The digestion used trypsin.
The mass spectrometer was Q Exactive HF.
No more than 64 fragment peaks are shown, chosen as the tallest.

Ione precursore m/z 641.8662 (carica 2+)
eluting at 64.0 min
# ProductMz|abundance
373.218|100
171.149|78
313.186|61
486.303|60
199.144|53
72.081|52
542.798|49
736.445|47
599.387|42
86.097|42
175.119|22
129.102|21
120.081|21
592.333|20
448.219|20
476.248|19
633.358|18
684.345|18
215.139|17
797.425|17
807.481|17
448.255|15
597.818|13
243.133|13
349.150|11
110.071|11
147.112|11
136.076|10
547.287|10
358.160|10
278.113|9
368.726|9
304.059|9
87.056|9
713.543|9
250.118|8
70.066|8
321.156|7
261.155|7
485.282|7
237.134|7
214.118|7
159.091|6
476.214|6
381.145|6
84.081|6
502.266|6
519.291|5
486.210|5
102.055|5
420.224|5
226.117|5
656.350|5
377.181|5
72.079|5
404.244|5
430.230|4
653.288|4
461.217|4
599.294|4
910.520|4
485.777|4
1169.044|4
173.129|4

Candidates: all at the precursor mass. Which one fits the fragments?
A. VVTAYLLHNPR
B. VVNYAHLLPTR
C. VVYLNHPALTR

B; VVNYAHLLPTR.

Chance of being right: 99%
Assigned peaks:
175.119,y1
373.218,y3
486.303,y4
599.387,y5
736.445,y6
368.726,y6^2+
807.481,y7
404.244,y7^2+
485.777,y8^2+
542.798,y9^2+
592.333,y10^2+
199.144,b2
313.186,b3
476.248,b4
547.287,b5
684.345,b6
797.425,b7
910.520,b8
171.149,a2
448.255,a4
519.291,a5
656.350,a6
633.358,parent-NH3^2+
214.118,VN internal
250.118,NY-CO internal
278.113,NY internal
349.150,NYA internal
377.181,VNY internal
448.219,VNYA internal
486.210,NYAH internal
70.066,imm. P
72.081,imm. V
86.097,imm. L/I
87.056,imm. N
110.071,imm. H
136.076,imm. Y